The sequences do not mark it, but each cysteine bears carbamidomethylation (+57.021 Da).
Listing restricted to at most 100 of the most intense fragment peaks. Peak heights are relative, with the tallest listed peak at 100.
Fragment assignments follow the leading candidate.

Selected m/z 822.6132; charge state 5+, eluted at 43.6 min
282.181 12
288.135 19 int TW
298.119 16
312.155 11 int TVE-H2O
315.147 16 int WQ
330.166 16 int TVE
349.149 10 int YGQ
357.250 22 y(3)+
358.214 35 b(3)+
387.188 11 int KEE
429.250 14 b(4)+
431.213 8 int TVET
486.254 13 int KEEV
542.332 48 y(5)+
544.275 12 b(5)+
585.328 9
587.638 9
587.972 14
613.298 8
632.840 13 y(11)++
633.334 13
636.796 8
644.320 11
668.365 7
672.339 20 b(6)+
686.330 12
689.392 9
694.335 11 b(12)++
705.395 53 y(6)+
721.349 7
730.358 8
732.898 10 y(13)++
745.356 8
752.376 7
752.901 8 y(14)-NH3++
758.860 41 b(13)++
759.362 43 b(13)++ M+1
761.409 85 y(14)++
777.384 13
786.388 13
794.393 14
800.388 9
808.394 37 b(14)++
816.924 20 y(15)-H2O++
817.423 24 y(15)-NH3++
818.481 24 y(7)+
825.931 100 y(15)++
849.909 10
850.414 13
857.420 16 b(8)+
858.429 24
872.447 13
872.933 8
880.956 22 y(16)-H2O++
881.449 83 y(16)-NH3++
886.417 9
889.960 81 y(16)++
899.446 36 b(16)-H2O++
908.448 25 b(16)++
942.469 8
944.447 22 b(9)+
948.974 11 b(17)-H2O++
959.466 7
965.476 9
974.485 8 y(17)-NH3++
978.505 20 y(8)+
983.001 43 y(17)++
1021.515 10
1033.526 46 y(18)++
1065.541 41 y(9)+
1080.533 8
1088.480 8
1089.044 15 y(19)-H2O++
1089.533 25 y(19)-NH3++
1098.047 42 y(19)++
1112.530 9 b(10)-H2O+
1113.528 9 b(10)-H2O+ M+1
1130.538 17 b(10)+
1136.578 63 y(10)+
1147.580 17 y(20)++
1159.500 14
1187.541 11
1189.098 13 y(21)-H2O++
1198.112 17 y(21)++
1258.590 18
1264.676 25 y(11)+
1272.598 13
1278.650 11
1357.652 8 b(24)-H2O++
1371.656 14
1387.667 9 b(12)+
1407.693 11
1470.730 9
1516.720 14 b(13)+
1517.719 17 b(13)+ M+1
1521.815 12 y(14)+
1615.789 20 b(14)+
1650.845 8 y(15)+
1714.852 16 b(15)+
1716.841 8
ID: MLLADQGQSWKEEVVTVETWQEGSLKASCLYGQLPK
Chance of being right: 99%
Molecular formula: C182H286N46O58S2
Mass error: +0.3 ppm
Cleavages seen: 27 of 35
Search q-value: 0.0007
Source protein: Glutathione S-transferase P (GSTP1, P09211)
Location: 20-55
Precursor neutral mass: 4108.030 Da
Order not shown by the fragments: M1-L3, G7-Q8, K11-E12, S24-L25, G32-Q33, L34-K36

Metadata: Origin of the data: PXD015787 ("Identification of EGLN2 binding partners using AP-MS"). Biological source: Homo sapiens. The protease used was trypsin. Peptides were fragmented with HCD and the spectra were recorded on Q Exactive.